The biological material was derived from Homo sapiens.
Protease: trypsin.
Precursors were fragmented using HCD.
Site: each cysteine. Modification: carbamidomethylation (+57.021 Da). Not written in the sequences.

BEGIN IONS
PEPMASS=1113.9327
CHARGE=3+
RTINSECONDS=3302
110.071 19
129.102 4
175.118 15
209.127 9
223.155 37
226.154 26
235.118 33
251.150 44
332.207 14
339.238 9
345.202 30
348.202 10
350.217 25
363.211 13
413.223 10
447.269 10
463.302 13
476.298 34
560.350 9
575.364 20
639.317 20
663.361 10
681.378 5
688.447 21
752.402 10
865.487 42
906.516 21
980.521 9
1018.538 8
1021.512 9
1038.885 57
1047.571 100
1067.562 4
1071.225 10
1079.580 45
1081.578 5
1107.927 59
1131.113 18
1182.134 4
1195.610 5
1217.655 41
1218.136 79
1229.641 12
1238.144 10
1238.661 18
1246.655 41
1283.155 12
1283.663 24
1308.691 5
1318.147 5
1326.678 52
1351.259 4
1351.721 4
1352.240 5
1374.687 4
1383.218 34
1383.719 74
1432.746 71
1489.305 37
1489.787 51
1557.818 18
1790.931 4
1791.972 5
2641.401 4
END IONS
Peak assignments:
175.118 → y1
413.223 → y3
639.317 → y5
752.402 → y6
865.487 → y7
980.521 → y8
1079.580 → y9
1790.931 → y16
1047.571 → y18^2
1217.655 → y21^2
1283.155 → y22^2
1326.678 → y23^2
1383.218 → y24^2
1432.746 → y25^2
1489.305 → y26^2
1557.818 → y27^2
1038.885 → y27^3
1071.225 → y28^3
226.154 → b2
363.211 → b3
476.298 → b4
575.364 → b5
688.447 → b6
906.516 → b8
1246.655 → b11
1131.113 → b20^2
1238.144 → b22^2
1351.259 → b24^2
1489.787 → y13-H2O
1318.147 → y23-NH3^2
1374.687 → y24-NH3^2
209.127 → b2-NH3
345.202 → b3-H2O
1229.641 → b11-NH3
1107.927 → precursor-H2O^3
223.155 → int(HI-CO)
235.118 → int(PH)
251.150 → int(HI)
348.202 → int(PHI)
350.217 → int(HIV)
447.269 → int(PHIV)
463.302 → int(HIVI)
560.350 → int(PHIVI)
110.071 → Imm-H
1283.663 → y22^2 isotope
1383.719 → y24^2 isotope
Plausible peptides:
1. KPHIVISMPQDFRPVSSIIDVDILPETHR (99%)
Modified residues: none | Organism: Homo sapiens